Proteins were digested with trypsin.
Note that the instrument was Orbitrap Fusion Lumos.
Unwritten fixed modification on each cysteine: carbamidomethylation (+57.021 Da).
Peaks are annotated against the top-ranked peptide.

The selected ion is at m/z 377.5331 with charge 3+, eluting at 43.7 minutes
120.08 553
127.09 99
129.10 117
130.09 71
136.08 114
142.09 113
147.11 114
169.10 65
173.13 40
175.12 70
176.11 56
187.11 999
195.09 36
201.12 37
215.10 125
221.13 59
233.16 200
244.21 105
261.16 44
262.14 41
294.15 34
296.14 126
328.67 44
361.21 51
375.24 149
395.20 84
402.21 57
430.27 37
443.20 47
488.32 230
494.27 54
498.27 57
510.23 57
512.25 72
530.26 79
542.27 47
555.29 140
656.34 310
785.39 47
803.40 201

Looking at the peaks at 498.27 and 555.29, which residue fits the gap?
The residue mass of glycine (G) is 57.02, which matches the gap of 57.02.

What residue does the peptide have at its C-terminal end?
Lysine [K].

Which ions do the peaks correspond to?
Imm-F: 120.08
y1-H2O+: 129.10
y1-NH3+: 130.09
y1+: 147.11
a2+: 187.11
internal-GH: 195.09
b2+: 215.10
internal-IF-CO: 233.16
internal-IF: 261.16
y2+: 262.14
internal-GHV: 294.15
internal-TGH: 296.14
y6++: 328.67
y3+: 361.21
internal-TGHV: 395.20
y7++: 402.21
internal-FTGH: 443.20
y4+: 498.27
y5+: 555.29
y6+: 656.34
y7-H2O+: 785.39
y7+: 803.40

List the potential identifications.
#1 DVIFTGHVDK, probability 99%

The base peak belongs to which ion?
m/z 187.11 is assigned as a2+, that is, the first 2 residues (DV), charge 1+, minus CO.